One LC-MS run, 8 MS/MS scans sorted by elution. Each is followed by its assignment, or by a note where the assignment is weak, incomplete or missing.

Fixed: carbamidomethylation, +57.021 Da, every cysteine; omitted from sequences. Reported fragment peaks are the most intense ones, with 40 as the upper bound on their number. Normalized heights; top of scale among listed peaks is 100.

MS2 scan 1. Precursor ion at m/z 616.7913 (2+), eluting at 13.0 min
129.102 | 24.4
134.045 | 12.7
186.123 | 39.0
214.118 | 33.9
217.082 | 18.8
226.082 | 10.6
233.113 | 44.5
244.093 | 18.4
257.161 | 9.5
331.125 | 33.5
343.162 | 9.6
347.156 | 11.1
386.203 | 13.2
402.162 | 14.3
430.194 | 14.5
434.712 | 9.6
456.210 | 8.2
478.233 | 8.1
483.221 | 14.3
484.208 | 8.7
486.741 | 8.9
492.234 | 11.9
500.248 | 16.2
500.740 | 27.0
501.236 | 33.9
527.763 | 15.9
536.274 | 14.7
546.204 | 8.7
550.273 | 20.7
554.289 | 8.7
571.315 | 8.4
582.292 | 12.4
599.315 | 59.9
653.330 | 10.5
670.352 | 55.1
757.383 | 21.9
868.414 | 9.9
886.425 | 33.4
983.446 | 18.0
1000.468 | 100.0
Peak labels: y1 +D 134.045, y2 +V 233.113, y3 +N 347.156, b3 +AGK 257.161, b4 +E 386.203, b5 +N 500.248, b6 +V 599.315, b7 +A 670.352, b8 +S 757.383, b9 +E 886.425, b10 +N 1000.468, b10^2+ 500.740, b11^2+ +V 550.273, y5-17 546.204, b5-17 483.221, b6-17 582.292, b7-17 653.330, b9-18 868.414, b9-18^2+ 434.712, b10-17 983.446, internal GK 186.123, internal NV 214.118, internal SE 217.082, internal EN-18 226.082, internal EN 244.093, internal SEN 331.125, internal ENV 343.162, internal ASEN 402.162, internal SENV 430.194
Putative IDs: {"AGKENVASENVD": "99%"}
Share of listed intensity explained: 82%
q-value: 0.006

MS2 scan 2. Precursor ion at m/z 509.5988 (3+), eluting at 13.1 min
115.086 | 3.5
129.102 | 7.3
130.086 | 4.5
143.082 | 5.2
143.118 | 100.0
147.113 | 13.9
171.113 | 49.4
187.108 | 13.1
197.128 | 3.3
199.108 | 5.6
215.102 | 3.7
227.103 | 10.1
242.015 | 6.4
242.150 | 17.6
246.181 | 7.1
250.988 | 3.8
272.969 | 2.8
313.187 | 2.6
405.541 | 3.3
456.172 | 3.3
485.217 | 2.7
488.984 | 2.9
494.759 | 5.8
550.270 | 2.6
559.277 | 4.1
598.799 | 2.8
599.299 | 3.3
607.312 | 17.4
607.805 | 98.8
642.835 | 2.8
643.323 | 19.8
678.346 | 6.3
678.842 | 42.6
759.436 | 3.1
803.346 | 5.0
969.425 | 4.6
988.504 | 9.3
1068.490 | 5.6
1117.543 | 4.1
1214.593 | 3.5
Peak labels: y1 +K 147.113, y2 +V 246.181, y7 759.436, y10 +GGN[Deamidated] 988.504, y10^2+ 494.759, y11 +E 1117.543, y11^2+ 559.277, y12 +P 1214.593, y12^2+ 607.805, y13^2+ +A 643.323, y14^2+ +A 678.842, b2 +AV 171.113, b3 +A 242.150, b4 +A 313.187, y1-18 129.102, y1-17 130.086, y11-18^2+ 550.270, y12-18^2+ 598.799, a2 143.118, internal AA-28 115.086, internal AA 143.082, internal PE-28 199.108, internal PE 227.103, internal PEGGN[Deamidated] 456.172, y12-18^2+ iso1 599.299
Putative IDs: {"AVAAPEGGN[Deamidated]KENAAVK": "90%"}
Share of listed intensity explained: 84%
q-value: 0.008

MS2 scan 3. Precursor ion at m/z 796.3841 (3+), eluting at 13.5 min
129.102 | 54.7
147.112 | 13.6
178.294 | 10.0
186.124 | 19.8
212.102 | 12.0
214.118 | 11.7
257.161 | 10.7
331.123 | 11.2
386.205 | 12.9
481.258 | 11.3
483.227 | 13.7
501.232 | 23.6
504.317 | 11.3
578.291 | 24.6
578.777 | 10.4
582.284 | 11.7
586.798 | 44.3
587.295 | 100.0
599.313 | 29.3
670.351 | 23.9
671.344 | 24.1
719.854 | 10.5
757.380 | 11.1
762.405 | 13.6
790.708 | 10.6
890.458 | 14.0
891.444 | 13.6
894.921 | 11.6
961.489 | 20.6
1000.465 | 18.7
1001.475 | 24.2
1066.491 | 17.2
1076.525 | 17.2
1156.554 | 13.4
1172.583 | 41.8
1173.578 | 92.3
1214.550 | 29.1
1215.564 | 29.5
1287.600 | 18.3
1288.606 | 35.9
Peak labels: y1 +K 147.112, y4 +TQK 504.317, y6 +Q[Deamidated]E 762.405, y7 +E 891.444, y9 +NA 1076.525, y10 +P 1173.578, y10^2+ 587.295, y11 +D 1288.606, y16^2+ 894.921, y18^2+ +NV 1001.475, b3 +AGK 257.161, b4 +E 386.205, b6 +NV 599.313, b7 +A 670.351, b8 +S 757.380, b10 +EN 1000.465, b12 +VD 1214.550, y1-18 129.102, y10-17 1156.554, y10-18^2+ 578.291, y10-17^2+ 578.777, b5-17 483.227, b6-17 582.284, p-17^3+ 790.708, internal GK 186.124, internal PN 212.102, internal NV 214.118, internal SEN 331.123, b12 iso1 1215.564
Putative IDs: {"AGKENVASENVDPNAEQ[Deamidated]ETQKK": "70%", "AGKENVASENVDPN[Deamidated]AEQETQKK": "25%"}

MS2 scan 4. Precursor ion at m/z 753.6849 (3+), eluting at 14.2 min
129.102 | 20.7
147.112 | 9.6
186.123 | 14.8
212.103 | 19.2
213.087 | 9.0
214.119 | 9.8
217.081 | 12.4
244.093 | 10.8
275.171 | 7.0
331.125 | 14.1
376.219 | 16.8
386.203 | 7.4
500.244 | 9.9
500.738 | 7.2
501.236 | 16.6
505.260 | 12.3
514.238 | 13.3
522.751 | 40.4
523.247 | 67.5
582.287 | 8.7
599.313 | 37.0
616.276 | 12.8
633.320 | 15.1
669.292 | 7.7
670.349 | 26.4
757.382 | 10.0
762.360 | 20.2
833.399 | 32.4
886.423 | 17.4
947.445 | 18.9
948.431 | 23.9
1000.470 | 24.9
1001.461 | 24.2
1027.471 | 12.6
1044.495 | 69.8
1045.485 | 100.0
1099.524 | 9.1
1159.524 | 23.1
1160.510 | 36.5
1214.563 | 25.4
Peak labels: y1 +K 147.112, y2 +Q 275.171, y3 +T 376.219, y4 +E 505.260, y5 +Q 633.320, y6 +E 762.360, y7 +A 833.399, y8 +N[Deamidated] 948.431, y9 +P 1045.485, y9^2+ 523.247, y10 +D 1160.510, b4 386.203, b5 +N 500.244, b6 +V 599.313, b7 +A 670.349, b8 +S 757.382, b9 +E 886.423, b10 +N 1000.470, b10^2+ 500.738, b11 +V 1099.524, b12 +D 1214.563, y1-18 129.102, y9-18 1027.471, y9-18^2+ 514.238, b6-17 582.287, internal GK 186.123, internal DP 213.087, internal NV 214.119, internal SE 217.081, internal EN 244.093, internal SEN 331.125
Putative IDs: {"AGKENVASENVDPN[Deamidated]AEQETQK": "55%", "AGKENVASENVDPNAEQETQK with an M+1 precursor": "40%"}

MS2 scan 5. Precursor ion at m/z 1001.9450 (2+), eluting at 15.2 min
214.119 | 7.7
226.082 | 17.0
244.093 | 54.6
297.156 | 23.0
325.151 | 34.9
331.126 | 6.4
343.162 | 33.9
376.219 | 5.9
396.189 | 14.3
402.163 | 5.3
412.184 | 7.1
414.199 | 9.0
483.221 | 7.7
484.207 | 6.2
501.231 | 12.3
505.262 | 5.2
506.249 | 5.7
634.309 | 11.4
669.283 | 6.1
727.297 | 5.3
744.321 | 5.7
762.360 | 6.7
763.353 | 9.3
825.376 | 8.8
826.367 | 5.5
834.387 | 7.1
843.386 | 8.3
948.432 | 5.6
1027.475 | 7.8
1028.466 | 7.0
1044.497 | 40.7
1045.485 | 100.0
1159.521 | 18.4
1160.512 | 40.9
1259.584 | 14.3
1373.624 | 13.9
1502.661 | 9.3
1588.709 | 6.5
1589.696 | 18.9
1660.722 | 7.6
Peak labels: y3 +TQK 376.219, y4 +E 505.262, y5 +Q[Deamidated] 634.309, y6 +E 763.353, y7 +A 834.387, y8 +N 948.432, y9 +P 1045.485, y10 +D 1160.512, y11 +V 1259.584, y12 +N 1373.624, y13 +E 1502.661, y14 +S 1589.696, y15 +A 1660.722, b2 +EN 244.093, b3 +V 343.162, b4 +A 414.199, b5 +S 501.231, b7 +EN 744.321, b8 +V 843.386, y9-18 1027.475, y9-17 1028.466, b2-18 226.082, b3-18 325.151, b4-18 396.189, b5-18 483.221, b5-17 484.207, b7-17 727.297, b8-18 825.376, b8-17 826.367, internal NV 214.119, internal SEN 331.126, internal ASEN 402.163, internal PNAE 412.184
Putative IDs: {"ENVASENVDPNAEQ[Deamidated]ETQK": "90%"}
Share of listed intensity explained: 83%

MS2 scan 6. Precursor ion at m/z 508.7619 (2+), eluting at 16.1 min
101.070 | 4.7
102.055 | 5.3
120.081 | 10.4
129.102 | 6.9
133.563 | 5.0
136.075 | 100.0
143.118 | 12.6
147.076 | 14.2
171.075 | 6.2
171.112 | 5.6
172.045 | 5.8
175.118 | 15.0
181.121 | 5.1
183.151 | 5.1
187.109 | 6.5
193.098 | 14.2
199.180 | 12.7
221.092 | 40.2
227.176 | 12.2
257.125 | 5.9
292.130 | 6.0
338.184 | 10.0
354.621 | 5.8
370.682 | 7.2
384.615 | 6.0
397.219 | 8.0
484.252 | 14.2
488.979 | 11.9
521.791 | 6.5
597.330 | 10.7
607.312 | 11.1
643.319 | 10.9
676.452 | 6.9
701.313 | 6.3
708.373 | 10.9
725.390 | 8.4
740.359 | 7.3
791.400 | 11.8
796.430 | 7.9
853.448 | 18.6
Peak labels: y1 +Q 147.076, y3 +HI 397.219, y4 +S 484.252, y5 +L 597.330, y6 +Q 725.390, y7 +A 796.430, y8 +G 853.448, b2 +YG 221.092, b3 +A 292.130, y6-17 708.373, a2 193.098, internal GAQ 257.125, internal LSH 338.184, imm(Q) 101.070, imm(Y) 136.075
Putative IDs: {"YGAQLSHIQ": "99%"}
Share of listed intensity explained: 57%
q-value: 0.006

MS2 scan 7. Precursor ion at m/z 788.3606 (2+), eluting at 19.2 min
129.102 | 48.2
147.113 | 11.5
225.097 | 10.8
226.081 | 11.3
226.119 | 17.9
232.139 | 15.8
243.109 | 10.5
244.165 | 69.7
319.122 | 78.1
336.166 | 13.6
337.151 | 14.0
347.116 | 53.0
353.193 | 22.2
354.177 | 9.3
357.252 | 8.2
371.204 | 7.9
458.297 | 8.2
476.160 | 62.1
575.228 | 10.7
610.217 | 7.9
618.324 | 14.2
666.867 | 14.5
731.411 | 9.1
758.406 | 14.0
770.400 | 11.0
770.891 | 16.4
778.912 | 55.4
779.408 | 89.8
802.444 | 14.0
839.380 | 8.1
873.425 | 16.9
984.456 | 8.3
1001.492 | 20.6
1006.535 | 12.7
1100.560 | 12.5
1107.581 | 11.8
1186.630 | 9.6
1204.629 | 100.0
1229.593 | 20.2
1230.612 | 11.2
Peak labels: y1 +K 147.113, y2 +P 244.165, y3 +I 357.252, y4 +T 458.297, y7 +N[Deamidated]GQ 758.406, y8 +D 873.425, y9 +Q 1001.492, y10 +V 1100.560, y11 +E 1229.593, b2 +CW 347.116, b3 +E 476.160, b4 +V 575.228, y1-18 129.102, y9-17 984.456, a2 319.122
Putative IDs: {"CWEVQDN[Deamidated]GQTIPK": "75%", "CWEVQDNGQ[Deamidated]TIPK": "20%"}

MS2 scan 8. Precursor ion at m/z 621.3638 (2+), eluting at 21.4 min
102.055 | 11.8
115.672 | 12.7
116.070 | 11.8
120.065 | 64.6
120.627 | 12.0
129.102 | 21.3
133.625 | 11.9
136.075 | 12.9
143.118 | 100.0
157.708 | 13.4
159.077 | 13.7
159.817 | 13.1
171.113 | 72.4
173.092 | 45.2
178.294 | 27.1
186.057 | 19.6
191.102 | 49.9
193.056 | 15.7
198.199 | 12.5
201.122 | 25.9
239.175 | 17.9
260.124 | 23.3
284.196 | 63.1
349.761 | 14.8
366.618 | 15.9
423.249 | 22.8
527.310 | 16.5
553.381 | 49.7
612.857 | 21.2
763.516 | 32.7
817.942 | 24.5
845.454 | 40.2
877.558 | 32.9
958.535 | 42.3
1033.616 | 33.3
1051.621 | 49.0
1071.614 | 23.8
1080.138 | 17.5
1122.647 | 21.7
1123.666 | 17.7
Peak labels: y1 +T 120.065, y2 +A 191.102, y8 845.454, y9 +I 958.535, y10 +L 1071.614, b2 +GI 171.113, b3 +L 284.196, b5 +IR 553.381, b7 +PL 763.516, b8 +N 877.558, b10 +SS 1051.621, y1-18 102.055, y2-18 173.092, y3-18 260.124, y10-18^2+ 527.310, b10-18 1033.616, a2 143.118, internal SA 159.077
Putative IDs: {"GILIRPLNSSAT": "99%"}
Share of listed intensity explained: 67%
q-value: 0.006

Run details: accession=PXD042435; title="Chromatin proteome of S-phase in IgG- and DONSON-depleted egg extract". The origin of the sample is Xenopus laevis. Experimental condition: material: egg extract replicating chromatin; fraction: band 09. Proteolysis: trypsin. Instrument: Orbitrap Fusion Lumos.